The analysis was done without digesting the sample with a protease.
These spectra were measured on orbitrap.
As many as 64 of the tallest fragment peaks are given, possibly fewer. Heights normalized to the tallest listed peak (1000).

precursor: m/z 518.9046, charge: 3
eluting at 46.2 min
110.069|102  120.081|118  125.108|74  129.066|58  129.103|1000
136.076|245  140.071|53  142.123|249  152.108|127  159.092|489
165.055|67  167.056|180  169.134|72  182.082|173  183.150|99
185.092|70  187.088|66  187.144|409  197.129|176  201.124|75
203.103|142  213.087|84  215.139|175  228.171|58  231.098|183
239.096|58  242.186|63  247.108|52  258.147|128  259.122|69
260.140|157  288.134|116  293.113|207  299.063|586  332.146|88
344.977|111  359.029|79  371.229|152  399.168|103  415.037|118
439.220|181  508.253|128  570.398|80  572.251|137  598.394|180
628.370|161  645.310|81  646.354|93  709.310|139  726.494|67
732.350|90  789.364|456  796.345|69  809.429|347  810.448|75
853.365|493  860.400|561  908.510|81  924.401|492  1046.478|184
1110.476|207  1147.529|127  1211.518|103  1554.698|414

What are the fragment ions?
182.082: y1 +Y; 572.251: y4 +SM[Oxidation]R; 709.310: y5 +H; 796.345: y6 +S; 853.365: y7 +G; 924.401: y8 +A; 1110.476: y9 +W; 1211.518: y10 +T; 215.139: b2 +LT; 508.253: y4-CH4SO; 645.310: y5-CH4SO; 789.364: y7-CH4SO; 860.400: y8-CH4SO; 1046.478: y9-CH4SO; 1147.529: y10-CH4SO; 197.129: b2-H2O; 187.144: a2; 1554.698: prec; 332.146: int(TET); 136.076: imm Y; 159.092: imm W

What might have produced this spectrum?
LTETWAGSHSM[Oxidation]RY (99%)

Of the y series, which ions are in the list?
y1, y4, y5, y6, y7, y8, y9 and y10.